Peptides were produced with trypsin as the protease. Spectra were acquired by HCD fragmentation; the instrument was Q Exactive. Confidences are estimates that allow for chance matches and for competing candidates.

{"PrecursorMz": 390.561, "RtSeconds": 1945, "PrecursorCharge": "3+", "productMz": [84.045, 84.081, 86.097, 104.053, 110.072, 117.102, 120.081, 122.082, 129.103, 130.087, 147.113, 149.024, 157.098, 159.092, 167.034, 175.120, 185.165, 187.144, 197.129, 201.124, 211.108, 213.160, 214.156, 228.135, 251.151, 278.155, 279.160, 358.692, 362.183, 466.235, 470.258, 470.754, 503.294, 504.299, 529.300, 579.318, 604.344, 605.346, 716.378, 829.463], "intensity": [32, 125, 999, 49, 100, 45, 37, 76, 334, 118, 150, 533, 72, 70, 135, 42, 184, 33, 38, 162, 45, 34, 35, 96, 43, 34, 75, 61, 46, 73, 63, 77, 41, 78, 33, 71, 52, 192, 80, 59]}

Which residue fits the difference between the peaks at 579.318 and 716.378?
With a residue mass of 137.059, histidine (H) matches the gap of 137.060.

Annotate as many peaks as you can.
86.10 imm(L/I); 129.10 y1-18; 185.17 a2; 201.12 int LS; 147.11 y1; 84.08 imm(K-17); 130.09 y1-17; 110.07 imm(H); 228.14 int VQ; 716.38 y6; 470.75 y8-17^2; 466.24 y4; 579.32 y5; 470.26 y8-18^2; 358.69 y6^2; 829.46 y7; 104.05 imm(M); 251.15 int LH; 213.16 b2; 278.16 y2; 84.05 imm(Q-17)

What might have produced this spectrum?
IVQLHLSTMK
Estimated confidence: secure
Also possible: none found

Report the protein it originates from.
Copper chaperone PCu(A)C (PSPTO_2850, Q881N8, Pseudomonas syringae), residues 75 to 84.